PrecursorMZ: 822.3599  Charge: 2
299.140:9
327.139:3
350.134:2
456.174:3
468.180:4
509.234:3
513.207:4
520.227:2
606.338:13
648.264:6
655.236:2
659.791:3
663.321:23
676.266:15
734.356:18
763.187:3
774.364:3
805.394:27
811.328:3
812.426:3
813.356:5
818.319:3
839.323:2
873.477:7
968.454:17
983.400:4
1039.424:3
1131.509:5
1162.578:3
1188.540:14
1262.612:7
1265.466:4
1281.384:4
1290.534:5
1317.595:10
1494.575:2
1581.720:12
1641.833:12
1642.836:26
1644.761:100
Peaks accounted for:
663.32  y7
734.36  y8
805.39  y9
968.45  y10
1131.51  y11
1188.54  y12
1317.60  y13
327.14  b2
456.17  b3
513.21  b4
676.27  b5
839.32  b6
299.14  a2
648.26  a5
811.33  a6
813.36  precursor-H2O++
350.13  int YEG
Candidate peptides:
1. YYEGYYAAGPGYGGR, very strong, 99%
Mods: none
Formula: C77H98N18O23
Calculated monoisotopic mass: 1642.7052 Da
Precursor error: +0.0 ppm
Cleavages seen: 7 of 14
Taxon: Homo sapiens
Observed mass: 1642.705 Da
Order taken from the database: G9-R15

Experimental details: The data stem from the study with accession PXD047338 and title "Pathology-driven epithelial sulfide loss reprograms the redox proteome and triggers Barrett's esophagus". Material from Homo sapiens was analysed. Conditions of this sample: material: esophageal biopsy. Protease used: trypsin. Measured on timsTOF Pro 2.